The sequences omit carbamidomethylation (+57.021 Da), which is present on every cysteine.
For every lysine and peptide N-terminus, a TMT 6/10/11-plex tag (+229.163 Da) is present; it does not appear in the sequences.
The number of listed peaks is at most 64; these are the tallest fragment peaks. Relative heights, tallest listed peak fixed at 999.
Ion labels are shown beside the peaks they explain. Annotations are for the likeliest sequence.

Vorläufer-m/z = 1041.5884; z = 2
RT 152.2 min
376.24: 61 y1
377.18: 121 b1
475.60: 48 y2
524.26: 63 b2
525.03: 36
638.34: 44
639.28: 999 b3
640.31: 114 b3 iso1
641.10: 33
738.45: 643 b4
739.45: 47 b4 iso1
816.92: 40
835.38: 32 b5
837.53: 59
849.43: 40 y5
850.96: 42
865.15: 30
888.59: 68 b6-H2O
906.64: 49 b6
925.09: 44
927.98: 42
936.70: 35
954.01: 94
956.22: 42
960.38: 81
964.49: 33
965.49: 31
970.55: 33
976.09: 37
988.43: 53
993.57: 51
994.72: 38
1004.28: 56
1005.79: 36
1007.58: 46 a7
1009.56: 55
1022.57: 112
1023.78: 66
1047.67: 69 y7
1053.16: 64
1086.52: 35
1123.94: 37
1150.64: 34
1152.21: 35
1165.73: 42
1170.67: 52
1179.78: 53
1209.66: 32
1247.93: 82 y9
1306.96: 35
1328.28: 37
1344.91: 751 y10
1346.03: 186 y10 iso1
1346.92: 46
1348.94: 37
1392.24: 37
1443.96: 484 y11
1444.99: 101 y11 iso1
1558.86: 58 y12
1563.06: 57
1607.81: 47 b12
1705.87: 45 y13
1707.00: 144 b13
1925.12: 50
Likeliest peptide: FFDVPAEPTFNLVK
Assignment confidence: 99%
Other candidates: n/a
Modifications: only the fixed ones; Calculated mass: 2081.1603 Da; Mass error: +0.9 ppm; Matched intensity: 69%; Bond coverage: 10 of 13; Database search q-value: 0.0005; Taxon: Paratrimastix pyriformis; Measured neutral mass: 2081.162 Da; Termini: one end was not made by the enzyme; Residues whose order the peaks leave open: P8-T9, F10-L12

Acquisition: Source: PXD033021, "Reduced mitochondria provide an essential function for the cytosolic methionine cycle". This one is from Paratrimastix pyriformis. Recorded for this sample: material: cells; tmt channels: differential centrifugation subcellular fractions (LOPIT). Proteins were digested with trypsin. Measured on Orbitrap Fusion (CID). The fragment scans are low resolution (about ±0.5 m/z).